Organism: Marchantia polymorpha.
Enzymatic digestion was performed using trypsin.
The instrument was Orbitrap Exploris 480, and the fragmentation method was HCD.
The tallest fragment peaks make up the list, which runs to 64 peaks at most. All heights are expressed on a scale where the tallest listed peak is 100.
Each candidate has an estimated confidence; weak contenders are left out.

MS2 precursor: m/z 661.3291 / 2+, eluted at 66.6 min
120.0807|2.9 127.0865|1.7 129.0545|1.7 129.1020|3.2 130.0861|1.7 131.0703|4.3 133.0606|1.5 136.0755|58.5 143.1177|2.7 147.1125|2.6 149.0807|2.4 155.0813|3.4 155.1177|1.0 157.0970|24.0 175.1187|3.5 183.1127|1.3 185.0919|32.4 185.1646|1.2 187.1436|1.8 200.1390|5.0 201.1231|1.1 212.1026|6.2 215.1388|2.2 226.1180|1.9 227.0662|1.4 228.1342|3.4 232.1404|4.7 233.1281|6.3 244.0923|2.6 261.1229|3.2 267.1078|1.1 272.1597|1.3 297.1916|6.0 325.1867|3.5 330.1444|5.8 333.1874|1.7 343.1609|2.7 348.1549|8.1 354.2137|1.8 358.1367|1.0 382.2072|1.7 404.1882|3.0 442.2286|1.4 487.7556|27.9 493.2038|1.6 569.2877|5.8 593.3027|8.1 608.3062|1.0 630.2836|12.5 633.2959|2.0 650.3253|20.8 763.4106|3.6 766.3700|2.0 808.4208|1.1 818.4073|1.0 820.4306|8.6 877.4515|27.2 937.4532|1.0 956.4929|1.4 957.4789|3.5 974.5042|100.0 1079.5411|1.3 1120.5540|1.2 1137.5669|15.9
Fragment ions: {"127.0865": "int PG-CO", "136.0755": "imm. Y", "155.0813": "int PG", "157.0970": "a2", "175.1187": "y1", "185.0919": "b2", "212.1026": "int PGG", "228.1342": "int GGL", "232.1404": "y2", "233.1281": "int PY-CO", "261.1229": "int PY", "325.1867": "int PGGL", "330.1444": "b3-H2O", "333.1874": "y3", "348.1549": "b3", "382.2072": "y7(2+)", "487.7556": "y10(2+)", "569.2877": "y11(2+)", "593.3027": "y5", "633.2959": "y6-NH3", "650.3253": "y6", "763.4106": "y7", "820.4306": "y8", "877.4515": "y9", "956.4929": "y10-H2O", "957.4789": "y10-NH3", "974.5042": "y10", "1137.5669": "y11"}
Top candidate: SPYPGGLGPYTGR
Certainty: 0.99
Alternative assignments: n/a
Modifications: none; Molecular formula: C60H88N16O18; Precursor error: -2.0 ppm; Bond coverage: 10 of 12; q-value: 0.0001